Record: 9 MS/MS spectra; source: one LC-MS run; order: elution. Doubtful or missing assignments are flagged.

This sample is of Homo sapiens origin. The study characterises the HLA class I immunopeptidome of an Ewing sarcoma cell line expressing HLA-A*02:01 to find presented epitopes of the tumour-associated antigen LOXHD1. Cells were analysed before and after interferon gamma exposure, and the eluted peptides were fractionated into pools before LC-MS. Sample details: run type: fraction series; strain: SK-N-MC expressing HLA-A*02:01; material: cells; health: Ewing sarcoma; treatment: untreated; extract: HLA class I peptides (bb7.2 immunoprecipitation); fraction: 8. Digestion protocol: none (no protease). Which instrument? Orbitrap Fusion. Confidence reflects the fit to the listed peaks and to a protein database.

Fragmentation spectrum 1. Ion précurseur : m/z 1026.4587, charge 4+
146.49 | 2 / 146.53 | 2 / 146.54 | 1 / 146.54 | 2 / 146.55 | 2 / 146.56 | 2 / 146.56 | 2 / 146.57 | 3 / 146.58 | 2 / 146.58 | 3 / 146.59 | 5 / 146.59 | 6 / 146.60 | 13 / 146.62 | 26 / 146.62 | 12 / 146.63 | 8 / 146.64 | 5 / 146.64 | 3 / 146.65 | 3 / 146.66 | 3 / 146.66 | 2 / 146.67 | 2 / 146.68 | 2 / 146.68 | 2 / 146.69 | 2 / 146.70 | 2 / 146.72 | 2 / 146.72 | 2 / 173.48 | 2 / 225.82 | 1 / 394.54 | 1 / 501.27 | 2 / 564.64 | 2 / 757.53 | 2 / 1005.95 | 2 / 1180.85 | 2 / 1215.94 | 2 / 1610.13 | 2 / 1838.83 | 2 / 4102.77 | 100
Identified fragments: nothing assigned
Best candidate: unidentified

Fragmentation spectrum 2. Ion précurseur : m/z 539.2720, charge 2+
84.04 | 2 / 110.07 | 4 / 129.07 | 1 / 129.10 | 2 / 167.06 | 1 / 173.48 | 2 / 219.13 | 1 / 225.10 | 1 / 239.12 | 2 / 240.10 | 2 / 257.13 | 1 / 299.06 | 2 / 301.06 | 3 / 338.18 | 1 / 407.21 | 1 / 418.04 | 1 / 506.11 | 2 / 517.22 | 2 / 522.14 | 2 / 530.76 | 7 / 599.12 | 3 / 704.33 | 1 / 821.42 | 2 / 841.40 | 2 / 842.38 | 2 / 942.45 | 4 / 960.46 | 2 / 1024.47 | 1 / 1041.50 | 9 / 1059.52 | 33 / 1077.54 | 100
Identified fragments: 219.13 y2, 821.42 y7, 257.13 b2, 960.46 b8, 338.18 y3-18, 239.12 b2-18, 240.10 b2-17, 704.33 b6-18, 841.40 b7-18, 842.38 b7-17, 942.45 b8-18, 530.76 prec-17(2+), 84.04 Imm-Q-17, 110.07 Imm-H
Best candidate: QQSKYSHTV, probability 0.90
Modified residues: none
Error: +4.1 ppm
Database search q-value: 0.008
Species: Homo sapiens

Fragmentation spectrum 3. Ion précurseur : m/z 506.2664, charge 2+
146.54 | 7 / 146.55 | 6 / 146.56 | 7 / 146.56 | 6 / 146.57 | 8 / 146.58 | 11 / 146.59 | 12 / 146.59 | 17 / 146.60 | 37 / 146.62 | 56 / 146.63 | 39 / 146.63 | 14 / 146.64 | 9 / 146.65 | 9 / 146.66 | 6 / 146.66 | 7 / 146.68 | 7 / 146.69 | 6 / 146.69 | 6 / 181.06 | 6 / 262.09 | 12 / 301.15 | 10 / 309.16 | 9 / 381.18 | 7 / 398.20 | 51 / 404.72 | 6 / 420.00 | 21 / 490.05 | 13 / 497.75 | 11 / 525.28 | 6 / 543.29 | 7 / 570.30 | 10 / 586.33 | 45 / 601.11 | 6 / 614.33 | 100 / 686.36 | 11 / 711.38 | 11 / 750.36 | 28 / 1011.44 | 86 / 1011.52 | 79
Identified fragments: nothing assigned
Best candidate: unassigned

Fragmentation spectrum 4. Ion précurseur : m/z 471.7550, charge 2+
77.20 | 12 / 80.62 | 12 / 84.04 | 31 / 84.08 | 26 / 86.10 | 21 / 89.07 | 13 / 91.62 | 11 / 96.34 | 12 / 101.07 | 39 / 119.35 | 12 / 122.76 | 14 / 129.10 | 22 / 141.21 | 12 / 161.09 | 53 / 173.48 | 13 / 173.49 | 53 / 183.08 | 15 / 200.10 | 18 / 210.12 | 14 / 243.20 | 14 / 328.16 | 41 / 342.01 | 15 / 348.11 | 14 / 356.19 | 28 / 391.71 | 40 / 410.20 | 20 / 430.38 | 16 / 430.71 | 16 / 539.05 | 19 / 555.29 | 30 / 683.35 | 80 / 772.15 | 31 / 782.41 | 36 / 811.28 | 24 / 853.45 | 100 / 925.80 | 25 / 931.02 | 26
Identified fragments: 161.09 y2, 200.10 b2, 328.16 b3, 555.29 b5, 683.35 b6, 782.41 b7, 853.45 b8, 183.08 b2-17, 410.20 b4-17, 356.19 internal QQV, 84.04 Imm-Q-17, 101.07 Imm-Q
Best candidate: AQQVQQVAA, probability 0.95
Modified residues: none
Error: +2.5 ppm
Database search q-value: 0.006
Species: Homo sapiens

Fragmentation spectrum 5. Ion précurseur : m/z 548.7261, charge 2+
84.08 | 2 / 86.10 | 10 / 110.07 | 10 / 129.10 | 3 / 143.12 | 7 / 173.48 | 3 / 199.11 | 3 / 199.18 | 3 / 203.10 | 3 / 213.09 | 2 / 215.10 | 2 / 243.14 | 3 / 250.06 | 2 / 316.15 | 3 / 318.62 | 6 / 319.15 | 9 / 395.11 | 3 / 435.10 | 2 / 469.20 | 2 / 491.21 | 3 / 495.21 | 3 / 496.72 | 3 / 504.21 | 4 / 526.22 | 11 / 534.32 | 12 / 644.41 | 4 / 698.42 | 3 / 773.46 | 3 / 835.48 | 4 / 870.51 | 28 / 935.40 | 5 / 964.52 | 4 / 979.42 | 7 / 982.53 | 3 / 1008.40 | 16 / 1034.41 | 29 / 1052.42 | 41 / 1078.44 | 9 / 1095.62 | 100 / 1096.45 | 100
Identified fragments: nothing assigned
Best candidate: not identified

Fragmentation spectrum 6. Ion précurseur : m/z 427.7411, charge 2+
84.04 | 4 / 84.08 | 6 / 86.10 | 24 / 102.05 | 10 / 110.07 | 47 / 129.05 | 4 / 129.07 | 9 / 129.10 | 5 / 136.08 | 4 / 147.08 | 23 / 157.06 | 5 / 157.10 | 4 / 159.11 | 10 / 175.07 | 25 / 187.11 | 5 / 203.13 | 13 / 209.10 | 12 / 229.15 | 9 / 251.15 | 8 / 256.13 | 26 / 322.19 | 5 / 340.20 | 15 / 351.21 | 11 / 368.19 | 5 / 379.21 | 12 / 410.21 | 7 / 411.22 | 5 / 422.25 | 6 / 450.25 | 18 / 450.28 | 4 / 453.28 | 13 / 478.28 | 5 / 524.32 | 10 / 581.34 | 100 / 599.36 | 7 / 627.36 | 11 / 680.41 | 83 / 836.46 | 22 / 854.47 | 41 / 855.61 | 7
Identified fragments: 340.20 y3, 453.28 y4, 524.32 y5, 581.34 y6, 680.41 y7, 175.07 b2, 322.19 y3-18, 157.06 b2-18, 256.13 b3-18, 147.08 a2, 854.47 prec, 129.07 internal GA, 129.10 internal VG-28, 157.10 internal VG, 159.11 internal SV-28, 187.11 internal SV, 209.10 internal HA, 251.15 internal LH, 379.21 internal GALH, 86.10 Imm-L/I, 110.07 Imm-H
Best candidate: SSVGALHAL, probability 0.98
Modified residues: none
Error: +2.2 ppm
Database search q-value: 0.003
Species: Homo sapiens

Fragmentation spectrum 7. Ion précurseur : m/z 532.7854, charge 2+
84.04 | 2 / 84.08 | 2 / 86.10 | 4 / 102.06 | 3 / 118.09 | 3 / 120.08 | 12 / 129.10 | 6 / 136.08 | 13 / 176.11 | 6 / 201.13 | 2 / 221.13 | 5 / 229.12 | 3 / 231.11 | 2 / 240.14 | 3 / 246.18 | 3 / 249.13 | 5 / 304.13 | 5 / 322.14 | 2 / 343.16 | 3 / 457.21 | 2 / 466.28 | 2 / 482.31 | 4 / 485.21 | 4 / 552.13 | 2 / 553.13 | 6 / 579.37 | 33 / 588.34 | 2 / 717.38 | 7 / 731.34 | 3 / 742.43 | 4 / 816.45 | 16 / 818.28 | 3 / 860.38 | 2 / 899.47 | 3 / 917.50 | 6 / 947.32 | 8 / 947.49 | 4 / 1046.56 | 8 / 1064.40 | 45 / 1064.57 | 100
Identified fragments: nothing assigned
Best candidate: no peptide assigned

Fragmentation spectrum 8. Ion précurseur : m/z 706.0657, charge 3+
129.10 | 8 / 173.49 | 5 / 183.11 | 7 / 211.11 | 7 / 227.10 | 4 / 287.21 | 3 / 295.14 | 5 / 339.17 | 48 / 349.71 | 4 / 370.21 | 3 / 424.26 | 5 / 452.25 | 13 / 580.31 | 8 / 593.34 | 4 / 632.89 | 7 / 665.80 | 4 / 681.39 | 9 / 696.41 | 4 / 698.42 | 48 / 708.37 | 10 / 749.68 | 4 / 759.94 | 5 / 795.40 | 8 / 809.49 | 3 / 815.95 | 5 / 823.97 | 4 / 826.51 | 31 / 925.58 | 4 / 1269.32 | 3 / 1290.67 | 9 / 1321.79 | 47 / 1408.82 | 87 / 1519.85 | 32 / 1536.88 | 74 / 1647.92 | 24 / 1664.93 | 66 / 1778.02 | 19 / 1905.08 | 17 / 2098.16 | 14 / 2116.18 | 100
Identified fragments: nothing assigned
Best candidate: unknown

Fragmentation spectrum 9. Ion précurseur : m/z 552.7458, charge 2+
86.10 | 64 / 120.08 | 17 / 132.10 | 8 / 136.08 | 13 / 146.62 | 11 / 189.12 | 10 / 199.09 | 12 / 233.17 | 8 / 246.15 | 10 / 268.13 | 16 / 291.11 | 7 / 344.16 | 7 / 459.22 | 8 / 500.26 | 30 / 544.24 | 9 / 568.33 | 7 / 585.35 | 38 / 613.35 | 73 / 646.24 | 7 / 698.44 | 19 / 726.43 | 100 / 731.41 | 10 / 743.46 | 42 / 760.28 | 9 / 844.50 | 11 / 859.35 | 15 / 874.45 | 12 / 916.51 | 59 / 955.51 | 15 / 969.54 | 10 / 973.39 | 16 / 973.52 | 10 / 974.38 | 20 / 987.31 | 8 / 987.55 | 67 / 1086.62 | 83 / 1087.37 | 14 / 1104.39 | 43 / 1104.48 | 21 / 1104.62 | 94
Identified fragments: nothing assigned
Best candidate: no confident match